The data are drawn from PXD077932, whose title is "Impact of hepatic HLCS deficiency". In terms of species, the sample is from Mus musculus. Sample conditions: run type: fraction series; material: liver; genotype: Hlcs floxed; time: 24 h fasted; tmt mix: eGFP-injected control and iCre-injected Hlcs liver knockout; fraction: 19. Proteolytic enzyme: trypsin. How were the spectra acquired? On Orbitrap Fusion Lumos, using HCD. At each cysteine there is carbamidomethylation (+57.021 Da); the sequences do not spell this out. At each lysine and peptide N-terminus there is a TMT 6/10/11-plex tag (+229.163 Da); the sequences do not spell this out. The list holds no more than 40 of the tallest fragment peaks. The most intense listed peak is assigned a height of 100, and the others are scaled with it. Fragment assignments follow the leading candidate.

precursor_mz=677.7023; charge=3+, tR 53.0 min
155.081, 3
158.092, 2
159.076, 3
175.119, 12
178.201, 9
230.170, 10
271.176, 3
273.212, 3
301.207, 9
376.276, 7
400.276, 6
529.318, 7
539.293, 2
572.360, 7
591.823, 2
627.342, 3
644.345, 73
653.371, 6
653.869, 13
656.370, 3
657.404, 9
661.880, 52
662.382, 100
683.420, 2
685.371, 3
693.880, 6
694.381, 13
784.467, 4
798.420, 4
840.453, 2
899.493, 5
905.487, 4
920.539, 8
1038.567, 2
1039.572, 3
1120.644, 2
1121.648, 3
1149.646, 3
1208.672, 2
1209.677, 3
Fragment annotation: 175.119 [y1], 693.880 [y12++], 301.207 [b1], 400.276 [b2], 529.318 [b3], 644.345 [b4], 798.420 [b6], 591.823 [b9++], 158.092 [y1-NH3], 271.176 [y2-NH3], 683.420 [y6-CH4SO], 784.467 [y7-CH4SO], 899.493 [y8-CH4SO], 661.880 [y12-CH4SO++], 685.371 [y12-NH3++], 273.212 [a1], 539.293 [int(PGIRD)], 230.170 [tag ion], 662.382 [y12-CH4SO++ isotope], 694.381 [y12++ isotope]
Suggested sequence: AVEDPGIRDTM[Oxidation]LQALR as its M+1 isotope
Match confidence: 90%
Other candidates: n/a
Modifications: oxidation on M11 | Formula: C83[13C]4H149N24[15N]O28S | Calculated monoisotopic mass: 2029.0829 Da | Explained intensity: 77% | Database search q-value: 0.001 | Source protein: Stalled ribosome sensor GCN1 (Gcn1, E9PVA8) | Residues: 2394-2409 | Taxon: Mus musculus